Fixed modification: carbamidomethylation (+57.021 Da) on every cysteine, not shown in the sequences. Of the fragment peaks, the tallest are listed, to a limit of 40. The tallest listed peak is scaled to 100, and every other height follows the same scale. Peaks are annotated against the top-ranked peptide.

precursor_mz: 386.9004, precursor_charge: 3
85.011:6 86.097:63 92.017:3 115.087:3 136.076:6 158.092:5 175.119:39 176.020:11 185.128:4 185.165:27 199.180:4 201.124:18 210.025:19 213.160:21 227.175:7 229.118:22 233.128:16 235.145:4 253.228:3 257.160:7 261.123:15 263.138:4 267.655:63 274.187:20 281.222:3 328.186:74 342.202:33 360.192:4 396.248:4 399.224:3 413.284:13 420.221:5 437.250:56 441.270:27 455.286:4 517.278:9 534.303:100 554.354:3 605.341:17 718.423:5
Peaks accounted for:
175.119  y1 +R
274.187  y2 +V
437.250  y3 +Y
534.303  y4 +P
267.655  y4^2
605.341  y5 +A
718.423  y6 +L
213.160  b2 +VI
328.186  b3 +D
441.270  b4 +L
554.354  b5 +L
158.092  y1-17
257.160  y2-17
420.221  y3-17
517.278  y4-17
185.165  a2
185.128  internal LA
199.180  internal LL-28
201.124  internal ID-28
227.175  internal LL
229.118  internal ID
233.128  internal PY-28
235.145  internal YV-28
261.123  internal PY
263.138  internal YV
342.202  internal IDL
360.192  internal PYV
455.286  internal IDLL
86.097  immonium L/I
136.076  immonium Y
Best match: VIDLLAPYVR (99%)
Modifications: none | Theoretical neutral mass: 1157.6808 Da | Explained intensity: 91% | Backbone bonds with an ion: 8 of 9 | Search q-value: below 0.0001 | Protein match: ATP synthase subunit beta (atpD, Q0RDB4) | Location: 151-160 | Species: Frankia alni | Measured neutral mass: 1157.679 Da

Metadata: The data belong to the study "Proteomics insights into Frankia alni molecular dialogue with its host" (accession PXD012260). Sample origin: Frankia alni ACN14a. Recorded for this sample: strain: ACN14a. Proteolysis was carried out with trypsin. Instrument of acquisition: Q Exactive.